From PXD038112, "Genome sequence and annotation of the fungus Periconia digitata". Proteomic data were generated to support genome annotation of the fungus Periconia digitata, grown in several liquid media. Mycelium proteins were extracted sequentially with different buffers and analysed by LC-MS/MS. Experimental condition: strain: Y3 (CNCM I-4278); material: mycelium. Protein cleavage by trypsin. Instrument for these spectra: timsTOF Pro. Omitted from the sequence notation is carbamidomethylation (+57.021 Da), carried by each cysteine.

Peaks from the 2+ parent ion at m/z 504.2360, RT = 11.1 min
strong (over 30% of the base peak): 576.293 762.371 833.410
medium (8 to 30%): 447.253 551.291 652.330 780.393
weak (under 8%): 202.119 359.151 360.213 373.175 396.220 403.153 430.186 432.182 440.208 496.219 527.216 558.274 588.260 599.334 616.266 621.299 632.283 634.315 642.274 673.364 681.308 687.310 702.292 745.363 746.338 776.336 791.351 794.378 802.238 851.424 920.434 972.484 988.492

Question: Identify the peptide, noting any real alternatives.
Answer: SSAWESAAAK (99%)

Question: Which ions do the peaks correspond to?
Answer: 359.151: int ESAA, 373.175: y7-NH3^2+, 432.182: b4, 447.253: y5, 558.274: y6-H2O, 576.293: y6, 762.371: y7, 833.410: y8, 920.434: y9

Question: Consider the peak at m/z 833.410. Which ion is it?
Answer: It is y8 at m/z 833.410: the last 8 residues (AWESAAAK), charge 1+.

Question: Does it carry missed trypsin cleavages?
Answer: The peptide contains none.